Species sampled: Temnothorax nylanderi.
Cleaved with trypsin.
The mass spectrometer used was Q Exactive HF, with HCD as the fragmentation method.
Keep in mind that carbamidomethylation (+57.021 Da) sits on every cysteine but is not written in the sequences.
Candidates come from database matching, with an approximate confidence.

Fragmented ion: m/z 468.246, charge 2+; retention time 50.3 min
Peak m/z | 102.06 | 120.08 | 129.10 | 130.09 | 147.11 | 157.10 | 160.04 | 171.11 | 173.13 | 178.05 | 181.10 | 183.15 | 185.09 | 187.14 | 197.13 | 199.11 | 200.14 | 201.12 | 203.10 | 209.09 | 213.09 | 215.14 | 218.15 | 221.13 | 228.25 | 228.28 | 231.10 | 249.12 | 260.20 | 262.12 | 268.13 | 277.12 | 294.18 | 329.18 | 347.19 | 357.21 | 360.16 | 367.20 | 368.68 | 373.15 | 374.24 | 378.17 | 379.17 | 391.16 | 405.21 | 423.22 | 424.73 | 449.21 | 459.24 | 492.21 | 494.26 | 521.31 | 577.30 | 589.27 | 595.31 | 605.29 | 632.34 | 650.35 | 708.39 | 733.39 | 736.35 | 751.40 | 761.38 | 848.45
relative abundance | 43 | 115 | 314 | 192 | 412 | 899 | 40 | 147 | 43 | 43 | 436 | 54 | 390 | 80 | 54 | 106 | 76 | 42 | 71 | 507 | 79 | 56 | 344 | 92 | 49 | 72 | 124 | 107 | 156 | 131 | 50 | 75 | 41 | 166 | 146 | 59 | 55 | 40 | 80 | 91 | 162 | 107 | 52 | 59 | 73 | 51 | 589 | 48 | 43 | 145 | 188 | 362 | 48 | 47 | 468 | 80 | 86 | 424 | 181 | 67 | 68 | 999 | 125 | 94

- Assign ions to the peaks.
  102.06 is imm. E | 120.08 is imm. F | 129.10 is y1-H2O | 130.09 is y1-NH3 | 147.11 is y1 | 157.10 is a2 | 171.11 is internal PT-CO | 181.10 is internal PT-H2O | 185.09 is b2 | 199.11 is internal PT | 203.10 is internal TE-CO | 213.09 is internal TE-H2O | 231.10 is internal TE | 249.12 is internal EF-CO | 260.20 is y2 | 262.12 is internal FN | 268.13 is b3-H2O | 277.12 is internal EF | 357.21 is y3-NH3 | 360.16 is internal TEF-H2O | 367.20 is y6-H2O++ | 373.15 is internal EFN-H2O | 374.24 is y3 | 378.17 is internal TEF | 391.16 is internal EFN | 424.73 is y7++ | 459.24 is precursor-H2O++ | 492.21 is internal TEFN | 521.31 is y4 | 589.27 is internal PTEFN | 632.34 is y5-H2O | 650.35 is y5 | 733.39 is y6-H2O | 751.40 is y6 | 848.45 is y7

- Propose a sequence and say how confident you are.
  SPTEFNLK - 0.99

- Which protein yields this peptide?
  Alpha-1,4 glucan phosphorylase (LOC112461106, A0A6J1QHX1, Temnothorax curvispinosus), residues 249 to 256; the same sequence is also encoded elsewhere (other genes: 1).

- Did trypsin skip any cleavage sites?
  No, none.

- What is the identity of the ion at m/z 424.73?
  The ion y7++ gives the peak at m/z 424.73; it corresponds to the last 7 residues (PTEFNLK), charge 2+.